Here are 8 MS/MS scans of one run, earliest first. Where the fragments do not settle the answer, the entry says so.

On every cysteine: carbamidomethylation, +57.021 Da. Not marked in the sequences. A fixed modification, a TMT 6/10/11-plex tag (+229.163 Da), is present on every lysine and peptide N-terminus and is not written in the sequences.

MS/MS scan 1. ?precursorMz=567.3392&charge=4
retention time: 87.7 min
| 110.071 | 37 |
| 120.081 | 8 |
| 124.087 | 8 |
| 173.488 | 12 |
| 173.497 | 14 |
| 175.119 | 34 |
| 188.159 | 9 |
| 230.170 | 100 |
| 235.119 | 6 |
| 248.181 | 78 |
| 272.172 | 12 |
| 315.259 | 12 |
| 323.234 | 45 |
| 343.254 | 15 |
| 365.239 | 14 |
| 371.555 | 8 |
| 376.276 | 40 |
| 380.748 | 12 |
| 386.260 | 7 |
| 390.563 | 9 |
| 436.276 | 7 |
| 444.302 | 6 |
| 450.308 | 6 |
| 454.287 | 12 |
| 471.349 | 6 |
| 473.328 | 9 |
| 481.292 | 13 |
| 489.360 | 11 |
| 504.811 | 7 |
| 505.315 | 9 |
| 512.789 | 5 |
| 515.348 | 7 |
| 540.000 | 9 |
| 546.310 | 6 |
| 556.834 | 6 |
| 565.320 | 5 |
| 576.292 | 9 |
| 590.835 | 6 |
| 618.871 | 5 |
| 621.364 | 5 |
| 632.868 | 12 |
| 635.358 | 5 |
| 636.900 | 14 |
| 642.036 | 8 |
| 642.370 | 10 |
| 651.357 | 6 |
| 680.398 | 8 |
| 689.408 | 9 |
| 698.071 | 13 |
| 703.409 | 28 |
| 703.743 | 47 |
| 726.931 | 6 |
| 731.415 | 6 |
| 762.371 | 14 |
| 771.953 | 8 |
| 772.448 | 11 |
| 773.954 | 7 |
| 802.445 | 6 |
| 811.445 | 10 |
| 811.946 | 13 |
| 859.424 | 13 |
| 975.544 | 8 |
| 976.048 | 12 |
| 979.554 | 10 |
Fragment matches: no ion series assigned
Peptide: none found
Observed mass: 2265.328 Da

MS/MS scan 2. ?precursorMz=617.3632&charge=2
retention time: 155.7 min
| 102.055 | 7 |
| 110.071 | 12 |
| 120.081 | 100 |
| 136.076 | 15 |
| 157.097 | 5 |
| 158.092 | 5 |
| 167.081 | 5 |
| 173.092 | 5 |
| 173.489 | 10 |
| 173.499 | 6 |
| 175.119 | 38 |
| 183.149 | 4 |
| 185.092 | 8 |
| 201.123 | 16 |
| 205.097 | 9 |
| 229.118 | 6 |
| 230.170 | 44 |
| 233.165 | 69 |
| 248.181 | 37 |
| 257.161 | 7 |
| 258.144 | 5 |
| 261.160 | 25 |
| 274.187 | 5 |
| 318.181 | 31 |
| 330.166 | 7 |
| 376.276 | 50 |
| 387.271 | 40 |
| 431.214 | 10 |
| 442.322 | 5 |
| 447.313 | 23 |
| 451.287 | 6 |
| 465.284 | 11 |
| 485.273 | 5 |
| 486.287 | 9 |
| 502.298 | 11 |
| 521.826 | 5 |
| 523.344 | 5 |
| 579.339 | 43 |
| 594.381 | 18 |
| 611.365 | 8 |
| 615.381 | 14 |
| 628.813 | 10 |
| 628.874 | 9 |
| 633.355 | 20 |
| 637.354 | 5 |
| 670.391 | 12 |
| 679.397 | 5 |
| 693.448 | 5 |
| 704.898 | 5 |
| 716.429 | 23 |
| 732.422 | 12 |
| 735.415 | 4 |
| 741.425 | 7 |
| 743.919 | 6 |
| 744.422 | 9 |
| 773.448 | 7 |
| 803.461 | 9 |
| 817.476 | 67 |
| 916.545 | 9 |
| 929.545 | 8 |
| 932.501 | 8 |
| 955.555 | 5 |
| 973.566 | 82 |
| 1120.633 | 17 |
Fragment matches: no ion series assigned
Peptide: no confident match
Observed mass: 1232.712 Da

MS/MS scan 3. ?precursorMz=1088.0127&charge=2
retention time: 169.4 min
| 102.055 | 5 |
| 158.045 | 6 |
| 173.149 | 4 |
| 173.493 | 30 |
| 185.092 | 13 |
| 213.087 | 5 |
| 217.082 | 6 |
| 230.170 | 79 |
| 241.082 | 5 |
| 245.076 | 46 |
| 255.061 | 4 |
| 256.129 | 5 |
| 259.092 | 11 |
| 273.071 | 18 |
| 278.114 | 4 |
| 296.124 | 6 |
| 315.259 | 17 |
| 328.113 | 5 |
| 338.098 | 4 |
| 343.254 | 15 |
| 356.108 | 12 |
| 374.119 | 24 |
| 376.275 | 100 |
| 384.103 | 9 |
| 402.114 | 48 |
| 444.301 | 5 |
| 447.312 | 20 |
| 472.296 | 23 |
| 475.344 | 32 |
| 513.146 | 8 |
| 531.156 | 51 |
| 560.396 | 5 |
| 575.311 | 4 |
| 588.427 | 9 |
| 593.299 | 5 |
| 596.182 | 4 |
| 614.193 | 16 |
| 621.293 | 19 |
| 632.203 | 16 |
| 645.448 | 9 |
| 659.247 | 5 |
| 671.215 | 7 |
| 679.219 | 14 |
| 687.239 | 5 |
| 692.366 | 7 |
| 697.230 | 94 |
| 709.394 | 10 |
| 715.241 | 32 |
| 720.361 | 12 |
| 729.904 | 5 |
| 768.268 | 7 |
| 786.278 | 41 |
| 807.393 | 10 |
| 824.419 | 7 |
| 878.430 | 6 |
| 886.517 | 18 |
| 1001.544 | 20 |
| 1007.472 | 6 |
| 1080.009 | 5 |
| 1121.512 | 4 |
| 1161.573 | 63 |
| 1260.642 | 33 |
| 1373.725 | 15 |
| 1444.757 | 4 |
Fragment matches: no ion series assigned
Peptide: unknown
Observed mass: 2174.011 Da

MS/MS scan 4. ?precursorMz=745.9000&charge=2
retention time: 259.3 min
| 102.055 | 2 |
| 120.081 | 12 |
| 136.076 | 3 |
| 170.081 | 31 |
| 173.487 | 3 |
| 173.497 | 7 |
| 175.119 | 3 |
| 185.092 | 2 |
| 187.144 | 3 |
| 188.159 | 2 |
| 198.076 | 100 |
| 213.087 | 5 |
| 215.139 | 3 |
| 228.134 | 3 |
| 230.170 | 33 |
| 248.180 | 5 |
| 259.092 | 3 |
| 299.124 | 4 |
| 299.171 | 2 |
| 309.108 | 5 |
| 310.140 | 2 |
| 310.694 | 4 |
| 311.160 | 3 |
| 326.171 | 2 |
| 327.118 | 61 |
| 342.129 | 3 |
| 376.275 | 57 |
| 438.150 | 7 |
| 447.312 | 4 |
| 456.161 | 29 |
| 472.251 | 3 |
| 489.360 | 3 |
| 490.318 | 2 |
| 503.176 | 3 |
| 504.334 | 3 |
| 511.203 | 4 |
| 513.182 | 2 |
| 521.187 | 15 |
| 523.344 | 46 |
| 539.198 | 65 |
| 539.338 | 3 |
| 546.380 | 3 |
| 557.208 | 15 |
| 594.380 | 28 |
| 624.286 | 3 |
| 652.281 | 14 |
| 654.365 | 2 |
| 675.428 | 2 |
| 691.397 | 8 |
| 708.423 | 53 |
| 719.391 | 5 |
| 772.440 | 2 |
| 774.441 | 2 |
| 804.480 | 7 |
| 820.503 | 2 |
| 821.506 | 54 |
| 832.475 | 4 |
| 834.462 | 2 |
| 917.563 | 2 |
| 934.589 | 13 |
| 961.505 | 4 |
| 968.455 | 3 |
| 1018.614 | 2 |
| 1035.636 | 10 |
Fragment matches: no ion series assigned
Peptide: unknown
Observed mass: 1489.785 Da

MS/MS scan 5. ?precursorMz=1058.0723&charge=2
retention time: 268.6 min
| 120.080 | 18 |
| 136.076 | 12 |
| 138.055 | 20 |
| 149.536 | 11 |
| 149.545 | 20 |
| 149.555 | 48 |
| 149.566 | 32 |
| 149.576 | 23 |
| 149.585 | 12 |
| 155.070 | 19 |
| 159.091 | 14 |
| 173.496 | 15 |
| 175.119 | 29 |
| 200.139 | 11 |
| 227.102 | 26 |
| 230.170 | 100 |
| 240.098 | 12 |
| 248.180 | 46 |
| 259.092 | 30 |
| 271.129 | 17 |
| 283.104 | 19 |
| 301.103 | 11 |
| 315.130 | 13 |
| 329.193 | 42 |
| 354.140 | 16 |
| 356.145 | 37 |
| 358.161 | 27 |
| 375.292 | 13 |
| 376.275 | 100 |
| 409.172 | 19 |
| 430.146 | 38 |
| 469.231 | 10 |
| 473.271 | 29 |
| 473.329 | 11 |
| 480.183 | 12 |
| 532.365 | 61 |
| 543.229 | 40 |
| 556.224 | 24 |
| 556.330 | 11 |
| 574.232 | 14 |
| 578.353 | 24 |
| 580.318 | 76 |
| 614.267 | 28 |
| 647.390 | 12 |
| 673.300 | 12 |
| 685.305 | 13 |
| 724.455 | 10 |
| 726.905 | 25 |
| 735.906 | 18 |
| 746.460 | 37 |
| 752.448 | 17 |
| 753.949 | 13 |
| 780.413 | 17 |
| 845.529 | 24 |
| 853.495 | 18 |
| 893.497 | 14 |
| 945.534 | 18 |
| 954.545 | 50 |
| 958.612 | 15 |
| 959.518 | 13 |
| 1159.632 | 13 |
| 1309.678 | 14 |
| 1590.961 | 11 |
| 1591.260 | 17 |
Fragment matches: no ion series assigned
Peptide: no reliable match
Observed mass: 2114.130 Da

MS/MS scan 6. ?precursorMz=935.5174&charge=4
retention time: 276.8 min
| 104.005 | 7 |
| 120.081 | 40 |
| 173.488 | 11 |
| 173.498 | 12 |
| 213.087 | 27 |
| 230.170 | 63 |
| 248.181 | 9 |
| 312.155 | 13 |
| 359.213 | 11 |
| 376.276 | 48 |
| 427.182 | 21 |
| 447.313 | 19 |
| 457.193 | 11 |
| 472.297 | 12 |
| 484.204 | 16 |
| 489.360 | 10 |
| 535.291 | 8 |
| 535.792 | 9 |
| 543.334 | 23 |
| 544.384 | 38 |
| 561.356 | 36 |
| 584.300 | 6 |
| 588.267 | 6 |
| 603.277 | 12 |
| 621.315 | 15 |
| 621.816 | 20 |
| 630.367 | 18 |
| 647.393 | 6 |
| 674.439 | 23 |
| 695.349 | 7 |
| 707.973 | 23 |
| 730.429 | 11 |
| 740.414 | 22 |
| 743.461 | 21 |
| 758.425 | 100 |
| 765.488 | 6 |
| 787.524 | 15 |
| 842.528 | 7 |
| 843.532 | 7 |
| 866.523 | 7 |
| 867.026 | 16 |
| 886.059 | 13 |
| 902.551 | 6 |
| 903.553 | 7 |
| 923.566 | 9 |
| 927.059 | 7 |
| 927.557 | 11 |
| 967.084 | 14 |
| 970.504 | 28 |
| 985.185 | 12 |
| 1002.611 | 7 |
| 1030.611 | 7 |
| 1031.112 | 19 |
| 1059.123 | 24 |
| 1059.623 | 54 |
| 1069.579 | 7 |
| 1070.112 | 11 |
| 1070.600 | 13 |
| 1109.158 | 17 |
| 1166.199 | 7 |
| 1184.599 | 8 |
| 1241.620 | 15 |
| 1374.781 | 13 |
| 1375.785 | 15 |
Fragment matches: no ion series assigned
Peptide: unidentified
Observed mass: 3738.040 Da

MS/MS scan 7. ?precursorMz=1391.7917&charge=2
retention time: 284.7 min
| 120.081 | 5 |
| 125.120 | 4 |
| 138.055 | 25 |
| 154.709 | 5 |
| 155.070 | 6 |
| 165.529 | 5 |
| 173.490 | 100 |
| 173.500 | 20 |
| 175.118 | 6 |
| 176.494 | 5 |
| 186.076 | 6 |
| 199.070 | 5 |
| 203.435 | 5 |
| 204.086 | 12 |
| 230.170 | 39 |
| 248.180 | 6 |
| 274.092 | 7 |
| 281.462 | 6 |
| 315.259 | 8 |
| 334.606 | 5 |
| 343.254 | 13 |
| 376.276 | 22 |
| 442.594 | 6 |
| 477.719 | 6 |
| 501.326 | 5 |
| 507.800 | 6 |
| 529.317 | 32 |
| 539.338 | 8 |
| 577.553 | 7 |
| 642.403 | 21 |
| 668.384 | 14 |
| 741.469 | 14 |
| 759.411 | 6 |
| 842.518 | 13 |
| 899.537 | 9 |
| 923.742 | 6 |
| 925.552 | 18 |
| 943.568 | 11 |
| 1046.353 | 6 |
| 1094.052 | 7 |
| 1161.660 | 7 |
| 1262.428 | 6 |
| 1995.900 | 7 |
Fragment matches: no ion series assigned
Peptide: no confident match
Observed mass: 2781.569 Da
Part of the spectrum fits: LGEIVTTIPTIGFNVETVEYK (2+), giving y1 376.276, b3 529.317, y2 539.338, b4 642.403, y3 668.384, b5 741.469, b6 842.518, b7 943.568

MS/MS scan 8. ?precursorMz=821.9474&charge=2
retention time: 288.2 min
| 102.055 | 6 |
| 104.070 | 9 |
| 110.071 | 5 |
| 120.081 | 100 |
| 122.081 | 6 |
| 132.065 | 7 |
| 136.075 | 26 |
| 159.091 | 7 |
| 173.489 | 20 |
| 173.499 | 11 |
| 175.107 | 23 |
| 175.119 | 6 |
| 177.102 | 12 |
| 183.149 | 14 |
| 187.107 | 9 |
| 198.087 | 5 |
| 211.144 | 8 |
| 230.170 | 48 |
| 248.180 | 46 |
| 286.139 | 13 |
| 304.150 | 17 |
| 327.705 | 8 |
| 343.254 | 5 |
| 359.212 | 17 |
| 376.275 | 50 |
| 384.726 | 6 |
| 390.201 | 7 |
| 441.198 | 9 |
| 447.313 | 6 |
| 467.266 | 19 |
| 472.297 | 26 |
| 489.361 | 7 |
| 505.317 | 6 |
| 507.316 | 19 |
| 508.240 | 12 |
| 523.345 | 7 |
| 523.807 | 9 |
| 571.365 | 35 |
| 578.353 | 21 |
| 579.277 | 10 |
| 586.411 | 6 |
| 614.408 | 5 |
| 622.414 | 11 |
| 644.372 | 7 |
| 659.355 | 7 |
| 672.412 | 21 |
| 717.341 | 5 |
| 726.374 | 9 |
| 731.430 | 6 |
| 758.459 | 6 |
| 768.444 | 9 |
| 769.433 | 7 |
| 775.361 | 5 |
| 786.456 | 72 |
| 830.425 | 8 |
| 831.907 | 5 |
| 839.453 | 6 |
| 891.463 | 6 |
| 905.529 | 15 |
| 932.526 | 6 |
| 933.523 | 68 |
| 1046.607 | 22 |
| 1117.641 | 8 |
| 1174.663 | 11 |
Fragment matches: no ion series assigned
Peptide: no peptide assigned
Observed mass: 1641.880 Da

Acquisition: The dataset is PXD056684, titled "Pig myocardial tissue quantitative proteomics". Sampled organism(s): Sus scrofa domesticus. enzyme=trypsin. Fragment spectra were generated by HCD and measured on Orbitrap Fusion.